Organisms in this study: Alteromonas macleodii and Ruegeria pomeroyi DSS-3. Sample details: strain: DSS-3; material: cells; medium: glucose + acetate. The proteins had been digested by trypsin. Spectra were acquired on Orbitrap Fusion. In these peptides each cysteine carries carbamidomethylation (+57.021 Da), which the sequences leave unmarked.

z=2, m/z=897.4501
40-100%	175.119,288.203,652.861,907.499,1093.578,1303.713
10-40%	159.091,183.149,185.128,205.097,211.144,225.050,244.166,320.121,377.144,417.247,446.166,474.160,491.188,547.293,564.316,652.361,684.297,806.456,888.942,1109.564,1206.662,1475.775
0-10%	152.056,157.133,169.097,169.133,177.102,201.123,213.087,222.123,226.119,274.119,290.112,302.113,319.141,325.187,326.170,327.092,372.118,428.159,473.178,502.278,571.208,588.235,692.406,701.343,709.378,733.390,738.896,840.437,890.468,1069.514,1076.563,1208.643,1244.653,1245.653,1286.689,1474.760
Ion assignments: 175.119 is y1, 288.203 is y2, 417.247 is y3, 564.316 is y4, 692.406 is y5, 806.456 is y6, 907.499 is y7, 1093.578 is y8, 547.293 is y8^2+, 1206.662 is y9, 1303.713 is y10, 652.361 is y10^2+, 709.378 is y11^2+, 320.121 is b3, 377.144 is b4, 491.188 is b5, 588.235 is b6, 890.468 is y7-NH3, 1286.689 is y10-NH3, 302.113 is b3-H2O, 473.178 is b5-H2O, 474.160 is b5-NH3, 571.208 is b6-NH3, 684.297 is b7-NH3, 888.942 is parent-NH3^2+, 177.102 is GF-CO internal, 183.149 is PI-CO internal, 205.097 is GF internal, 211.144 is PI internal, 319.141 is FGN internal, 325.187 is NPI internal, 159.091 is immonium W, 652.861 is y10^2+ 13C
Putative IDs:
  DGFGNPIWTNKFEIR [firm]
Modified residues: none
Precursor mass error: -2.2 ppm
Explained intensity: 73%
Bond coverage: 12 of 14
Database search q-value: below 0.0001
Taxon: Ruegeria pomeroyi
Order not shown by the fragments: D1-F3